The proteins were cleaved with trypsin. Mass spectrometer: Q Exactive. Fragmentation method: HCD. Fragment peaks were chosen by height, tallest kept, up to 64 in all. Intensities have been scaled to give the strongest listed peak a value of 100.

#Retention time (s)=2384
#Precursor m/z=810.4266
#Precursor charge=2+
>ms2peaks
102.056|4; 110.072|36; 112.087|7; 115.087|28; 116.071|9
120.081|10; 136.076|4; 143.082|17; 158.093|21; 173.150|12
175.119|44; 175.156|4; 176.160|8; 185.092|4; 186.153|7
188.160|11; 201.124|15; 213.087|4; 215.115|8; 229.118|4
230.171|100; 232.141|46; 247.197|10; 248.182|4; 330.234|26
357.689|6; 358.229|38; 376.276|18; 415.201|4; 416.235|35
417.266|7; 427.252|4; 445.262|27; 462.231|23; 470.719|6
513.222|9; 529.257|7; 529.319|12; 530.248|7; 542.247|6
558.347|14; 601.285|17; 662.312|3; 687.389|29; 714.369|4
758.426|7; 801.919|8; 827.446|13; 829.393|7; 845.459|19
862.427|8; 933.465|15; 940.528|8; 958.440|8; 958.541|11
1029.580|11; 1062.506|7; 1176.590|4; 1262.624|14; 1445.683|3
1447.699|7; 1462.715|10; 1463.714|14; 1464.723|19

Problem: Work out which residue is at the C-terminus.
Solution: Arginine (R)

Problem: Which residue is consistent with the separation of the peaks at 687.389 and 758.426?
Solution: Subtraction gives 71.037, which matches the residue mass of alanine (A) (71.037).

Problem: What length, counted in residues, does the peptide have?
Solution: Its length is 13 residues.

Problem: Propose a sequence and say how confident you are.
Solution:
1. [+229.1629]-QSLEASLAETEGR (confident, 99%)

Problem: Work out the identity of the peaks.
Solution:
102.056	imm. E
112.087	imm. R-NH3
158.093	y1-NH3
175.119	y1
201.124	int. SL
215.115	y2-NH3
230.171	whole tag
232.141	y2
330.234	a1
358.229	b1
417.266	a2
427.252	b2-H2O
445.262	b2
462.231	y4
558.347	b3
662.312	y6
687.389	b4
758.426	b5
801.919	parent-NH3(2+)
827.446	b6-H2O
845.459	b6
862.427	y8
933.465	y9
940.528	b7-H2O
958.541	b7
1029.580	b8
1062.506	y10
1262.624	y12